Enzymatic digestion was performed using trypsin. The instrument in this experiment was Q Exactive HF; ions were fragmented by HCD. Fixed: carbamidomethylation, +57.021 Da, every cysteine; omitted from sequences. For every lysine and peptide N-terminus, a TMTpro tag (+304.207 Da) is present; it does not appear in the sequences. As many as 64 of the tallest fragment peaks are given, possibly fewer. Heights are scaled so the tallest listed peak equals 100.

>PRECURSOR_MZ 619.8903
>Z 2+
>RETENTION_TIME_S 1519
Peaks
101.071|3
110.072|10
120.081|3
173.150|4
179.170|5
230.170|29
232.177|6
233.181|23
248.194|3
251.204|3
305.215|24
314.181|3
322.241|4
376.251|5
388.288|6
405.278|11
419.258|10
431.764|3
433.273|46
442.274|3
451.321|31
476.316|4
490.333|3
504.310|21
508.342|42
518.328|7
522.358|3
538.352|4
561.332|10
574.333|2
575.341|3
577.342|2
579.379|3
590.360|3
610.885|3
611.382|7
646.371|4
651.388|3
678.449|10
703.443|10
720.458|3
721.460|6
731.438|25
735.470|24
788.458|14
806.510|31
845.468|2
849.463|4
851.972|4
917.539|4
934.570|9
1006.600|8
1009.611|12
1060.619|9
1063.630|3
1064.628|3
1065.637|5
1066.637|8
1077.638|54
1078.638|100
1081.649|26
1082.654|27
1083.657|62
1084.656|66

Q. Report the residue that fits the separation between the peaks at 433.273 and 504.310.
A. The peaks are 71.037 apart, matching alanine (A) with residue mass 71.037.

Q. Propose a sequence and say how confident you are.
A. QAGGIGK
Estimated confidence: 90%

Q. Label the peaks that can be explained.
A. 101.071 immonium Q, 305.215 whole tag, 405.278 a1, 433.273 b1, 451.321 y1, 476.316 a2, 490.333 y2-H2O, 504.310 b2, 508.342 y2, 561.332 b3, 610.885 parent-H2O^2+, 611.382 parent-NH3^2+, 678.449 y4, 703.443 a5, 731.438 b5, 735.470 y5, 788.458 b6, 806.510 y6

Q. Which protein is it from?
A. WASH complex subunit 1 (WASHC1, A8K0Z3), residues 371 to 377 (shared; other genes: 4).

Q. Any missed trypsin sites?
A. No.